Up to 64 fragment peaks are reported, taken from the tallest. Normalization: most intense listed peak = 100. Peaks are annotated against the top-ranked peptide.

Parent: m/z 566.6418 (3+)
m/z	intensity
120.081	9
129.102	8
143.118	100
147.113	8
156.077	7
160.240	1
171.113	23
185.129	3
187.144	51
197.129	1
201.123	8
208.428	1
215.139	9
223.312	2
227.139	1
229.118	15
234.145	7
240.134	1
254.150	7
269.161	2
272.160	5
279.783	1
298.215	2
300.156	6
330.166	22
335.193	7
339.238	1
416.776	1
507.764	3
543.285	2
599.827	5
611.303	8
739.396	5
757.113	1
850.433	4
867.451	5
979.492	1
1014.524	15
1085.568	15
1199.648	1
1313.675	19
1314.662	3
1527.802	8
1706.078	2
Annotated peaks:
- y1, 147.113
- y2, 234.145
- y3, 335.193
- y5, 611.303
- y6, 739.396
- y7, 867.451
- y8, 1014.524
- y8^2, 507.764
- y9, 1085.568
- y9^2, 543.285
- y10^2, 599.827
- y11, 1313.675
- y13, 1527.802
- b2, 171.113
- b3, 272.160
- y1-H2O, 129.102
- y7-NH3, 850.433
- b3-H2O, 254.150
- a2, 143.118
- int LA, 185.129
- int IT-CO, 187.144
- int IT-H2O, 197.129
- int ID-CO, 201.123
- int IT, 215.139
- int ID, 229.118
- int DLA, 300.156
- int TID, 330.166
- F immonium, 120.081
Peptide: GITIDLAFQKFETSK, probability 99%
Molecular formula: C78H124N18O24
Theoretical neutral mass: 1696.9036 Da
Backbone bonds with an ion: 12 of 14
Source protein: Elongation factor 1-alpha (ef1a, A0A060HQ54)
Protein positions: 72-86
Taxon: Nitrososphaera viennensis
Neutral mass: 1696.904 Da

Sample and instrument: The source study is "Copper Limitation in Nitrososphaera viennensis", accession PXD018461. The analysed material came from Nitrososphaera viennensis EN76. The sample: strain: EN76; material: cells; treatment: copper limitation (TETA chelator); time: 13 days; extract: TRIzol protein extract. The protease used was trypsin. The experiment used Q Exactive Plus as its mass spectrometer. Note that fragments of known charge are reported as if singly charged.